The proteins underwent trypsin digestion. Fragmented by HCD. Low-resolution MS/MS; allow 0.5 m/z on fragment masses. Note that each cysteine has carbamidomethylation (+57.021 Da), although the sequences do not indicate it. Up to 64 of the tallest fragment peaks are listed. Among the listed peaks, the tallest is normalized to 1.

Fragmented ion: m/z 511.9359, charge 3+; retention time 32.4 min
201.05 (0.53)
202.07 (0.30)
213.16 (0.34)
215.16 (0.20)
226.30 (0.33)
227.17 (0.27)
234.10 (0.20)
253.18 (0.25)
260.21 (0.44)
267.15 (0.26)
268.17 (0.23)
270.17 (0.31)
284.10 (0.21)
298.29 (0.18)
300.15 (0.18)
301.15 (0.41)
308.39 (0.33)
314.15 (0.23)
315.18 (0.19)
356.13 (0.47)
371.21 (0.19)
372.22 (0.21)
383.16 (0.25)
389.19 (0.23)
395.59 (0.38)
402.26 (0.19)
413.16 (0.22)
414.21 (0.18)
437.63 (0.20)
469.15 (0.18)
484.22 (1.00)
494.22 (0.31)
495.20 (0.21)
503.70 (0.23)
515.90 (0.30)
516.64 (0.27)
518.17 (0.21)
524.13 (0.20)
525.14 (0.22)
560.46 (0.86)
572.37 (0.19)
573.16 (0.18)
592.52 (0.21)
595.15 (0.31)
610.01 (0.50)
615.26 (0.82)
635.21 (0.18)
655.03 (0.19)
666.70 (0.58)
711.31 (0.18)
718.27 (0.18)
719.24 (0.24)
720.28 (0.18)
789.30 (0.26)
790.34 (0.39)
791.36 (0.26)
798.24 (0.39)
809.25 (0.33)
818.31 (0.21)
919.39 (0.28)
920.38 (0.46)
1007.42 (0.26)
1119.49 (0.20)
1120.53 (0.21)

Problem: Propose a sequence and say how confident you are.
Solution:
1. LLYHAGYTPEEIK, probability 99%

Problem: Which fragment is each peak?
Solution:
y5	615.26
y2	260.21
y5++	308.39
b8	919.39
y9	1007.42
y3	389.19
b7	818.31
y4	518.17
b3-H2O or y3-NH3	372.22
y3-H2O	371.21
y8++	469.15
y12++	711.31

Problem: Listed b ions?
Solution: b7 and b8.